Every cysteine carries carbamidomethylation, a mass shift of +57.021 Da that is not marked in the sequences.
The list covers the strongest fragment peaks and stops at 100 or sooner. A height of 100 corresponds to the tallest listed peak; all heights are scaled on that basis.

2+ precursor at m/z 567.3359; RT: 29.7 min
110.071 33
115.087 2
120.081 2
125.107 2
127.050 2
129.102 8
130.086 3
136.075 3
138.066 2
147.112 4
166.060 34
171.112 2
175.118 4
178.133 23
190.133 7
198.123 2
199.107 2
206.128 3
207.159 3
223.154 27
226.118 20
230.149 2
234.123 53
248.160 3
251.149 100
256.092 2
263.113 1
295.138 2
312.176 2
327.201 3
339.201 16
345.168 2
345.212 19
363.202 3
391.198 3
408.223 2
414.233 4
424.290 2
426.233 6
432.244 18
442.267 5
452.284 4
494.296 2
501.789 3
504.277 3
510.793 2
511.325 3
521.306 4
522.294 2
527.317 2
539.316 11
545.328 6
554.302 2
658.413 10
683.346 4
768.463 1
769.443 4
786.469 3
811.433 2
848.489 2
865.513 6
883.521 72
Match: LHPQLLSPTK (confidence 99%)
Formula: C52H88N14O14
Calculated mass: 1132.6604 Da
Error: -2.8 ppm
Intensity explained: 68%
Backbone bonds with an ion: 9 of 9
Protein match: Guanine nucleotide exchange factor for Rab-3A (RAB3IL1, Q8TBN0)
Location: 173-182
Precursor neutral mass: 1132.657 Da
Explained peaks: 110.071 -> H immonium | 129.102 -> y1-H2O | 130.086 -> y1-NH3 | 147.112 -> y1 | 171.112 -> int. PT-CO | 198.123 -> int. PQ-CO | 199.107 -> int. PT | 223.154 -> a2 | 226.118 -> int. PQ | 230.149 -> y2-H2O | 248.160 -> y2 | 251.149 -> b2 | 327.201 -> y3-H2O | 339.201 -> int. PQL | 345.212 -> y3 | 414.233 -> y4-H2O | 432.244 -> y4 | 442.267 -> y8++ | 452.284 -> int. PQLL | 501.789 -> y9-H2O++ | 510.793 -> y9++ | 527.317 -> y5-H2O | 539.316 -> int. PQLLS | 545.328 -> y5 | 658.413 -> y6 | 768.463 -> y7-H2O | 769.443 -> y7-NH3 | 786.469 -> y7 | 865.513 -> y8-H2O | 883.521 -> y8

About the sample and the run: The analysed material came from Homo sapiens. Precursors were fragmented using HCD.